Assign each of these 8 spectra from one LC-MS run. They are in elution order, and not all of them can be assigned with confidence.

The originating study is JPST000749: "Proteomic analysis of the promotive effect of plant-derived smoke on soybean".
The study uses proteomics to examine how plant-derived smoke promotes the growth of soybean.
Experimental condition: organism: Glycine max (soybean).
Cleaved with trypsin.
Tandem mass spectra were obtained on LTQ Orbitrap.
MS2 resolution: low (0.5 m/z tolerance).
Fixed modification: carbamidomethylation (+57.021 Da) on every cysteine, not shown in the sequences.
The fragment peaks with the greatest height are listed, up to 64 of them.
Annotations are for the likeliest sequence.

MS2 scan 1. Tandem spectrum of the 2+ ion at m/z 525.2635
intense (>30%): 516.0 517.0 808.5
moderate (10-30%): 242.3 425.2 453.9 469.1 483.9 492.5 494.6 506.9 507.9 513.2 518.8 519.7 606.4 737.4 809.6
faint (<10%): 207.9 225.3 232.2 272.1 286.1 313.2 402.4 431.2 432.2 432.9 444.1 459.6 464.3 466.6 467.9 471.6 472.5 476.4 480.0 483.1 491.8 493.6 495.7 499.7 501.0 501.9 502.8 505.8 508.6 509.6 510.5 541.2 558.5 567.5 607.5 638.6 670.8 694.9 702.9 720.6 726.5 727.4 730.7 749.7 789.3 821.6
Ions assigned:
ion	m/z
y2+ +GR	232.2
y4+ +PY	492.5
y5+ +N	606.4
y6+ +M	737.4
y7+ +A	808.5
y8++ +Q	469.1
b2+ +LQ	242.3
b3+ +A	313.2
b2-NH3+	225.3
parent-H2O++	516.0
y4+ 13C	493.6
y5+ 13C	607.5
y7+ 13C	809.6
Proposed sequence: LQAMNPYGR 99%
Cleavages seen: 6 of 8; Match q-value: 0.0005; Stretches of unproven order: P6-Y7, G8-R9

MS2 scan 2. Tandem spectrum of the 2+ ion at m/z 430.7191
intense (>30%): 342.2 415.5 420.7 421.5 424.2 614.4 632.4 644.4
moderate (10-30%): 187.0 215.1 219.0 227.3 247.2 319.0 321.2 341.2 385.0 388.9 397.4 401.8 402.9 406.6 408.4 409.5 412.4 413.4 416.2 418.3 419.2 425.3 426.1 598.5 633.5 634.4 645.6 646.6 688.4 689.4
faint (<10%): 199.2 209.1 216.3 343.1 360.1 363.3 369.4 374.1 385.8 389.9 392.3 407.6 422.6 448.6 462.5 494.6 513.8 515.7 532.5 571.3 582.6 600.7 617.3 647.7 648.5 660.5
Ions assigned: none
Proposed sequence: not identified

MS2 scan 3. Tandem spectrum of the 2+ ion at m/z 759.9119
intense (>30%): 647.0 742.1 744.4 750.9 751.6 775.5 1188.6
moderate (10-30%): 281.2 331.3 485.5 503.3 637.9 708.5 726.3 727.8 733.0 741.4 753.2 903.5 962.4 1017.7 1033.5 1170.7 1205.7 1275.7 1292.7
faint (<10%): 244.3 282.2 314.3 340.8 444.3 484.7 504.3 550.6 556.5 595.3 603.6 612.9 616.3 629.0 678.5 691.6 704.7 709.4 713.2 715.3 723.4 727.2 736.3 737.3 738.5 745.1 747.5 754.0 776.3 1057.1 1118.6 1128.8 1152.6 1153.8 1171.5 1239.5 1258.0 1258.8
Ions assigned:
ion	m/z
y2+ +PK	244.3
y3+ +S	331.3
y4+ +L	444.3
y6+ +SF	678.5
y7+ +P	775.5
y8+ +Q	903.5
y9+ +N	1017.7
y10+ +T	1118.6
y11+ +S	1205.7
y12+ +S	1292.7
y12++	647.0
b3+ +LLS	314.3
b6+ +STN	616.3
b7+ +Q	744.4
b11+	1188.6
b12+ +S	1275.7
y12-H2O++	637.9
b7-H2O+	726.3
b11-H2O+	1170.7
b12-NH3+	1258.8
parent-H2O++	750.9
b7-H2O+ 13C	727.2
y7+ 13C	776.3
Proposed sequence: LLSSTNQPSFLSPK 99%
Cleavages seen: 10 of 13; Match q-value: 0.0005; Stretches of unproven order: S9-F10, P13-K14

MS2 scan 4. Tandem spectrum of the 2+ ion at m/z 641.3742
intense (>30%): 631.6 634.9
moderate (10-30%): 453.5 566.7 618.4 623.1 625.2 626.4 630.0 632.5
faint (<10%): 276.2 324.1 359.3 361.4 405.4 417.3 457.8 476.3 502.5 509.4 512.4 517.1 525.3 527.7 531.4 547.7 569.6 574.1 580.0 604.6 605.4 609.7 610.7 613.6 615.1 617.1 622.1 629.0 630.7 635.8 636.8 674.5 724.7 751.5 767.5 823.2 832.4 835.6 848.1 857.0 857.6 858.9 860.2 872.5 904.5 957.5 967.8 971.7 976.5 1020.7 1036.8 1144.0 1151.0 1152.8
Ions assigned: none
Proposed sequence: no peptide assigned

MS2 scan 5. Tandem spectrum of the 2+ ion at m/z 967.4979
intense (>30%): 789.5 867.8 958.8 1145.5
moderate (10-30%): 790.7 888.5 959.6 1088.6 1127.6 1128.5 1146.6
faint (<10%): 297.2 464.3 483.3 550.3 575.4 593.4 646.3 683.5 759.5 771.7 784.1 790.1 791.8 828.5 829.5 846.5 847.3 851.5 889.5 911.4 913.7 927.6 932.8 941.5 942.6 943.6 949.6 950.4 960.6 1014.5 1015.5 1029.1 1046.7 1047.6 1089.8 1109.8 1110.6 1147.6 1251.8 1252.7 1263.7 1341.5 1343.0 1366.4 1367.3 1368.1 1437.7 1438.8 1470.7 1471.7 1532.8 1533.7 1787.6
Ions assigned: none
Proposed sequence: no peptide assigned

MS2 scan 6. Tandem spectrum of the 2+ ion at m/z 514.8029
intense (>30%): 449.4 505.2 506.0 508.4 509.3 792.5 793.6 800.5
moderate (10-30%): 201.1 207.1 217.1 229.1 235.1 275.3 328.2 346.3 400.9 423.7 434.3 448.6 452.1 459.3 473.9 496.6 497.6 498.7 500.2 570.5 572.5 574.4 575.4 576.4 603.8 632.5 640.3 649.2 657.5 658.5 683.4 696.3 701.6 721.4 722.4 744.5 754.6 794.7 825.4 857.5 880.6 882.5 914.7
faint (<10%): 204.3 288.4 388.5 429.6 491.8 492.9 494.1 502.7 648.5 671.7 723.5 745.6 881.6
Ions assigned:
ion	m/z
y2+ +GK	204.3
y3+ +A	275.3
y4+ +A	346.3
y5+ +I	459.3
y6+ +L	572.5
y7+ +E	701.6
y8+ +V	800.5
y8++	400.9
b2+ +DI	229.1
b3+ +V	328.2
b5+ +EL	570.5
b6+ +I	683.4
b7+ +A	754.6
b8+ +A	825.4
b9+ +G	882.5
a2+	201.1
Proposed sequence: DIVELIAAGK 99%
Cleavages seen: 8 of 9; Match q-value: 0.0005; Stretches of unproven order: D1-I2

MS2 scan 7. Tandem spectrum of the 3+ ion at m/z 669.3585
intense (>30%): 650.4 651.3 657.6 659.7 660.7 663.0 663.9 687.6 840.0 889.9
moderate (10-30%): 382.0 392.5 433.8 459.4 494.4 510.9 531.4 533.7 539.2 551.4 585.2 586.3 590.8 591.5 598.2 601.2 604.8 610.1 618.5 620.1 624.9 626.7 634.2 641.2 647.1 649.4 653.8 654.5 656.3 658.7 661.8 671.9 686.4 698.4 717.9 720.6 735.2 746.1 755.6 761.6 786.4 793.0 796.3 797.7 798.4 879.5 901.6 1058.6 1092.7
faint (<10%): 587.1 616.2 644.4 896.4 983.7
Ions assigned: none
Proposed sequence: not identified

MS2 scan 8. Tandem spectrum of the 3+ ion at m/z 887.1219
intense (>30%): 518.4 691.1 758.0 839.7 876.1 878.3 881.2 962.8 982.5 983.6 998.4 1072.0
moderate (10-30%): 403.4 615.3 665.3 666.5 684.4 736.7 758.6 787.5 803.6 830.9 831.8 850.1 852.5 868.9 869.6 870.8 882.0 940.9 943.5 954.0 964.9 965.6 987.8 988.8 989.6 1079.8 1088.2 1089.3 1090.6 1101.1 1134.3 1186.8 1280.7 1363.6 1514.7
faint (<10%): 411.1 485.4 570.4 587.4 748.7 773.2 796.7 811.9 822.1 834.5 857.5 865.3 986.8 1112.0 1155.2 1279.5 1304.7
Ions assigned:
ion	m/z
y3+ +NNR	403.4
y4+ +D	518.4
y5+ +F	665.3
y6+ +A	736.7
y12++	691.1
y15++ +PSL	839.7
y19++	1088.2
b5+	485.4
b8+ +PTW	869.6
b9+ +L	982.5
b10+ +P	1079.8
b18++	962.8
b19++ +A	998.4
b20++ +F	1072.0
b8-NH3+	852.5
b9-NH3+	965.6
parent-H2O+++	881.2
y5+ 13C	666.5
b8+ 13C	870.8
Proposed sequence: LSGNLPTWLPSLPDLYGVAFDNNR 90%
Cleavages seen: 9 of 23; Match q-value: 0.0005; Stretches of unproven order: L1-L5, P6-W8, S11-L12, P13-V18, N22-R24